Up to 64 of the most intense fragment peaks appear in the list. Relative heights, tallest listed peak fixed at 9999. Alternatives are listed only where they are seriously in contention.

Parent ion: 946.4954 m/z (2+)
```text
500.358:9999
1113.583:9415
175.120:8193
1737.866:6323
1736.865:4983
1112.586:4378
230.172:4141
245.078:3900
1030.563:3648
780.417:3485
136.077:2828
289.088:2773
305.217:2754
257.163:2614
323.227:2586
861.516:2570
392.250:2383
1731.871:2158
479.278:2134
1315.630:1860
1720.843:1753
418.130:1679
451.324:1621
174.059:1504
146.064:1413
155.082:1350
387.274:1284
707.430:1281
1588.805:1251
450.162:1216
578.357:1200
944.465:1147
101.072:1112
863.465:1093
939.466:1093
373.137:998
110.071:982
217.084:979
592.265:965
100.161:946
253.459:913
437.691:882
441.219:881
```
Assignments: 136.077 -> imm. Y | 175.120 -> y1 | 257.163 -> y2-NH3 | 305.217 -> intact tag | 387.274 -> y3 | 392.250 -> b1 | 450.162 -> internal DYGN | 479.278 -> b2 | 500.358 -> y4 | 578.357 -> b3 | 780.417 -> b5 | 1112.586 -> y9
Top candidate: (tmtpro)-SSVSDYGNYDIIVR - 0.99
Modified residues: a TMTpro tag on the N-terminus; Formula: C77[13C]7H131N19[15N]2O28; Calculated monoisotopic mass: 1890.9648 Da; Error: +6.0 ppm; Species: Mus musculus; Measured neutral mass: 1890.976 Da; Order not fixed by the main ion series: S4-D5, Y6-D10, I12-V13

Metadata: Sample species: Mus musculus. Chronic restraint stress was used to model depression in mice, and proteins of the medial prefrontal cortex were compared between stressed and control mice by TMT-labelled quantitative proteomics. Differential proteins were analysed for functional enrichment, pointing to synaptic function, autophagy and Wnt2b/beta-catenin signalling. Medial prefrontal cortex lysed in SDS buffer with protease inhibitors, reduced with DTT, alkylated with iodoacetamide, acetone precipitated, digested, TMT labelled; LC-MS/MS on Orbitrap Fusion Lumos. Sample details: material: medial prefrontal cortex. Protein digestion was performed with trypsin. The mass spectrometer was Orbitrap Fusion Lumos.